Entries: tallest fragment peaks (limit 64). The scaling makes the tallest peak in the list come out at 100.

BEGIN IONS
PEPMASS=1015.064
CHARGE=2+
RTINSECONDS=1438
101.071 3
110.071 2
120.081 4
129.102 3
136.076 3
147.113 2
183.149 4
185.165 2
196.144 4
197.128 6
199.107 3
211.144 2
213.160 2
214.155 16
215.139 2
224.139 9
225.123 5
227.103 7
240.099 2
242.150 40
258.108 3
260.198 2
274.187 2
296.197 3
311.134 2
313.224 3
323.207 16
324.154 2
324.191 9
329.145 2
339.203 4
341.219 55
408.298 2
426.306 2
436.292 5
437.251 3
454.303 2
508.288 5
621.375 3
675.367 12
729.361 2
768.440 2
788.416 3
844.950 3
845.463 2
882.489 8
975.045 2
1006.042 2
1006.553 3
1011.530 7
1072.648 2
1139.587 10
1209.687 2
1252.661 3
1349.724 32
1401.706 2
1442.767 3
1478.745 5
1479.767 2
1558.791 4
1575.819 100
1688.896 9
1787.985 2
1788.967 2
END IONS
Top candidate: QLVIPEPLQENFIAYVR
Certainty: 99%
Bond coverage: 14 of 16 | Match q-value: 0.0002 | From protein: Phosphate transport regulator (VC_2441, Q9KPD1) | Protein's organism: Vibrio cholerae | Observed mass: 2028.113 Da | Residues the ladder does not order: Q1-L2, V16-R17
Peak identities: a1 101.071, imm. F 120.081, imm. Y 136.076, int IP-CO 183.149, int LV-CO 185.165, int PE-CO 199.107, int IP 211.144, int LV 213.160, a2 214.155, b2-H2O 224.139, b2-NH3 225.123, int PE 227.103, int QE-H2O 240.099, b2 242.150, int QE 258.108, y2 274.187, a3 313.224, b3-H2O 323.207, int PEP 324.154, b3-NH3 324.191, int PLQ 339.203, b3 341.219, a4 426.306, b4-H2O 436.292, y3 437.251, b4 454.303, y4 508.288, y5 621.375, y11^2 675.367, int PLQENF 729.361, y6 768.440, y13^2 788.416, y14^2 844.950, y7 882.489, prec-H2O^2 1006.042, prec-NH3^2 1006.553, y8 1011.530, y9 1139.587, y10 1252.661, y11 1349.724, y12 1478.745, y13-NH3 1558.791, y13 1575.819, y14 1688.896, y15 1787.985

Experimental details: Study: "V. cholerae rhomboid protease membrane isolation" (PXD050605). Sample: Vibrio cholerae O1 biovar El Tor str. N16961. Cells lysed by French Press, membranes pelleted by ultracentrifugation, SDS-PAGE gel cut into 10 bands, in-gel trypsin digestion, nanoLC-MS/MS on Orbitrap Fusion Lumos, data-dependent acquisition. Sample details: strain: N16961; material: membrane fraction; fraction: gel band 10. Enzyme: trypsin. Source instrument: Orbitrap Fusion Lumos.